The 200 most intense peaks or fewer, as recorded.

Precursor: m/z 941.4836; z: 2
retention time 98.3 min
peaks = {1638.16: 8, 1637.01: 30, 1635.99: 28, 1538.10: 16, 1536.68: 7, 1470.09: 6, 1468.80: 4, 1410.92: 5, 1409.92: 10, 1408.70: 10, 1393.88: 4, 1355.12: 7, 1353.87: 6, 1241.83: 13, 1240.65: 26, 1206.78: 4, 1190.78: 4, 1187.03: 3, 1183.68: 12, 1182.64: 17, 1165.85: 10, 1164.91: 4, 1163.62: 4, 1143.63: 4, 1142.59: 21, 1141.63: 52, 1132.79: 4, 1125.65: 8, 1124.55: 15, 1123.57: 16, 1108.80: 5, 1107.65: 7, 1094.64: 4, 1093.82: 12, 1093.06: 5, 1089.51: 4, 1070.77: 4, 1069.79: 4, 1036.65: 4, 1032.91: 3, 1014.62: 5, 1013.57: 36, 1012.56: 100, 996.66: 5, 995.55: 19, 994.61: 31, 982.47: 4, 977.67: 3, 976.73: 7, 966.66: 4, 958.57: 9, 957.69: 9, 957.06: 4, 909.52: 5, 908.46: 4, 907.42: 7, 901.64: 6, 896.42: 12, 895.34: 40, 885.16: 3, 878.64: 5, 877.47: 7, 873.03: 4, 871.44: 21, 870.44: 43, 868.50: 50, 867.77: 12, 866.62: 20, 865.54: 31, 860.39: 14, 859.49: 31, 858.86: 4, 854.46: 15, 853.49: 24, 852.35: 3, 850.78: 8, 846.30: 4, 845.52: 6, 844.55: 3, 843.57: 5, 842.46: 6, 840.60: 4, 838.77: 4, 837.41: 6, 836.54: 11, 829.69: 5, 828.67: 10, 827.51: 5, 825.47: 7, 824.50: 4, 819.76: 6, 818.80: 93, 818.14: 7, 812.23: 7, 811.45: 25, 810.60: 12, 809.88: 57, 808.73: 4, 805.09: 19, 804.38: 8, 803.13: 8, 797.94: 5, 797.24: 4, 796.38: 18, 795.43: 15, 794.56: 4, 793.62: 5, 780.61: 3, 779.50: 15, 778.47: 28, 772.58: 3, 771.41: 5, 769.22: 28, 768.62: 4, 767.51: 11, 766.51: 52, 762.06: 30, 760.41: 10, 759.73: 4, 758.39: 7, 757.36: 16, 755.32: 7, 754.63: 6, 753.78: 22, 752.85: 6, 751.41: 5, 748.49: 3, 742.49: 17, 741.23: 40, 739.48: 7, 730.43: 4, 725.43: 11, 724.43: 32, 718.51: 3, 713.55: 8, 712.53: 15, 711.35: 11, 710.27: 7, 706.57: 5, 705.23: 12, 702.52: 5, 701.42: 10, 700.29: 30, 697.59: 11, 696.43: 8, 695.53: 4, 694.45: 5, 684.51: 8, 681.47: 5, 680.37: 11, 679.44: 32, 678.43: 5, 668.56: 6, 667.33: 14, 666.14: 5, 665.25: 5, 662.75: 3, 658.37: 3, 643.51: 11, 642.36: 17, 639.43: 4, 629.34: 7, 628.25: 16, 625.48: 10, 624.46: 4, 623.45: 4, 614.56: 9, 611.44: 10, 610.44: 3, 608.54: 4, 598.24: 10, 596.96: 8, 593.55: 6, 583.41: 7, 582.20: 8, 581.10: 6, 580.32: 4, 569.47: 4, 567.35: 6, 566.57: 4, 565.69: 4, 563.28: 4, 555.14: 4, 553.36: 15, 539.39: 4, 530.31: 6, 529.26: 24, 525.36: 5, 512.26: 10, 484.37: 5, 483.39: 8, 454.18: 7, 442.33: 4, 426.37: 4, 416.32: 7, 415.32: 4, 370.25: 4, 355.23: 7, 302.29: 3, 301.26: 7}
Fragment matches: b(4)-NH3 = 512.26 | b(4) = 529.26 | b(4) M+1 = 530.31 | b(5) = 642.36 | y(6) = 700.29 | y(6) M+1 = 701.42 | b(6)-NH3 = 724.43 | b(6)-NH3 M+1 = 725.43 | b(6) = 741.23 | y(7)-NH3 = 811.45 | a(7) = 842.46 | b(7)-H2O = 852.35 | b(7)-NH3 = 853.49 | b(7)-NH3 M+1 = 854.46 | b(7) = 870.44 | b(7) M+1 = 871.44 | y(9) = 1012.56 | y(9) M+1 = 1013.57 | y(10)-H2O = 1123.57 | y(10) = 1141.63 | y(10) M+1 = 1142.59 | b(10) = 1182.64 | b(10) M+1 = 1183.68 | y(11) = 1240.65 | y(11) M+1 = 1241.83 | b(12) = 1408.70 | y(13) = 1468.80 | b(14) = 1635.99 | b(14) M+1 = 1637.01
Hits:
- INWDLVESPKPEQVVE: 99%
Backbone bonds with an ion: 8 of 15; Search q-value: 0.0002; Protein match: Probable UTP--glucose-1-phosphate uridylyltransferase (fyu1, P78811)

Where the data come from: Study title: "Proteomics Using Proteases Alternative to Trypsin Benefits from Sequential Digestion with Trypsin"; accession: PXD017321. The sample derives from Schizosaccharomyces pombe OY26. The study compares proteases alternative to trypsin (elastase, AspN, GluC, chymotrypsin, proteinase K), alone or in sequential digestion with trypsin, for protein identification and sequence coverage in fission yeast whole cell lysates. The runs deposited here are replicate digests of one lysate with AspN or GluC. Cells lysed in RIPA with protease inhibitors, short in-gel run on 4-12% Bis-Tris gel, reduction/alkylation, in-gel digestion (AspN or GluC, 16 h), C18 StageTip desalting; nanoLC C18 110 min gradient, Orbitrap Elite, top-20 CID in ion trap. Sample conditions: strain: oy26; material: whole cell lysate; extract: in-gel digest with GluC. Proteolysis: Glu-C. The instrument was LTQ Orbitrap Elite, and the fragmentation method was CID. MS2 resolution: low (0.5 m/z tolerance).